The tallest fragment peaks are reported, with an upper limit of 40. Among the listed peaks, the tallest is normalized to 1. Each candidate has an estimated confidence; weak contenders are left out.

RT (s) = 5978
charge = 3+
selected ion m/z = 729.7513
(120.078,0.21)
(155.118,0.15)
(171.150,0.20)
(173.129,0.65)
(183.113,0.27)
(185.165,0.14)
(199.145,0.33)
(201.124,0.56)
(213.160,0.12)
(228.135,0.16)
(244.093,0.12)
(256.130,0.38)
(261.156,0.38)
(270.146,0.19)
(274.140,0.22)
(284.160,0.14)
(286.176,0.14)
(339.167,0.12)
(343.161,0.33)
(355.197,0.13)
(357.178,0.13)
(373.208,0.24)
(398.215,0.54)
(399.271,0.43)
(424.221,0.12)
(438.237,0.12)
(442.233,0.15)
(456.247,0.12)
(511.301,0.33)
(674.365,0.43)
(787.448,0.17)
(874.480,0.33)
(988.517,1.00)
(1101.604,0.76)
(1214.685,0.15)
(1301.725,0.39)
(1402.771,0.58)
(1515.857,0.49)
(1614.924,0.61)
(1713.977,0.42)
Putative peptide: LSSSVVVITSLLNSLYLHNK
Conf.: 99%
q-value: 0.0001; Measured neutral mass: 2186.232 Da; Order not shown by the fragments: L1-S2, S3-V6, N19-K20
Interpreted peaks: 171.150 [int. VV-CO] | 173.129 [a2] | 183.113 [b2-H2O] | 185.165 [int. VI-CO] | 199.145 [int. VV] | 201.124 [b2] | 213.160 [int. VI] | 228.135 [int. LN] | 256.130 [int. SSV-H2O] | 261.156 [y2] | 270.146 [b3-H2O] | 274.140 [int. SSV] | 286.176 [int. SVV] | 357.178 [b4-H2O] | 373.208 [int. SSVV] | 398.215 [y3] | 456.247 [b5-H2O] | 511.301 [y4] | 674.365 [y5] | 787.448 [y6] | 874.480 [y7] | 988.517 [y8] | 1101.604 [y9] | 1214.685 [y10] | 1301.725 [y11] | 1402.771 [y12] | 1515.857 [y13] | 1614.924 [y14]

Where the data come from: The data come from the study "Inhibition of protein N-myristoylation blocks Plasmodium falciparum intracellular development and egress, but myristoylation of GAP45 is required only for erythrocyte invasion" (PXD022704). The origin of the sample is Plasmodium falciparum 3D7. Conditions of this sample: strain: 3D7; material: schizont-stage parasites (saponin-lysed infected erythrocytes); treatment: vehicle (DMSO); time: 11 hours labelling, 34 to 45 hours post-invasion; medium: RPMI 1640 with Albumax II; extract: YnMyr-labelled proteins, neutravidin enriched. The proteins were cleaved with trypsin. The instrument was Q Exactive.